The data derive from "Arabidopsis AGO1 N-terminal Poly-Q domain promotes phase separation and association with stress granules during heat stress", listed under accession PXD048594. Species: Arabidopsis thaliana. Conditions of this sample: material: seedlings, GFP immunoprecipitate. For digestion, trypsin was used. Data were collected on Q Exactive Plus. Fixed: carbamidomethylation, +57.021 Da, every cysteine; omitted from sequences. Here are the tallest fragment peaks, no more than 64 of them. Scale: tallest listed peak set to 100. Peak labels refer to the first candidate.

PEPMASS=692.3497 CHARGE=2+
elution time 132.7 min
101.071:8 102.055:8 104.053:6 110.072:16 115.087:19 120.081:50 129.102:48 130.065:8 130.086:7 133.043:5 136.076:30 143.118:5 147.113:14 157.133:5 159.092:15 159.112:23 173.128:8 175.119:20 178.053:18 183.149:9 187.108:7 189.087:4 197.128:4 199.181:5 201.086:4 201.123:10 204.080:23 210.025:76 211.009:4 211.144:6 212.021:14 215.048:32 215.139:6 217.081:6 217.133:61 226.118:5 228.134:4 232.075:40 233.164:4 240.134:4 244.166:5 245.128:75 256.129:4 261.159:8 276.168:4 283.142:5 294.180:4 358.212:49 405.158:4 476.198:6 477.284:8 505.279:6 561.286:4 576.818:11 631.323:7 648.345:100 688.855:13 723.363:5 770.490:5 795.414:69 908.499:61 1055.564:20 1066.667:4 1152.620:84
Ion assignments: immonium Q 101.07 | immonium F 120.08 | immonium C(cam) 133.04 | y1 175.12 | a2 204.08 | int PF-28 217.13 | b2 232.08 | int FL-28 233.16 | int PF 245.13 | int FL 261.16 | y2 276.17 | int PFL 358.21 | int CPF 405.16 | b4 476.20 | int PFLF 505.28 | y9(2+) 576.82 | y5-17 631.32 | y5 648.35 | y6 795.41 | y7 908.50 | y8 1055.56 | y9 1152.62
Putative IDs:
- ACPFLFPFQTR (0.99)
Calculated monoisotopic mass: 1382.6805 Da; Explained intensity: 59%; Backbone bonds with an ion: 7 of 10; Measured neutral mass: 1382.685 Da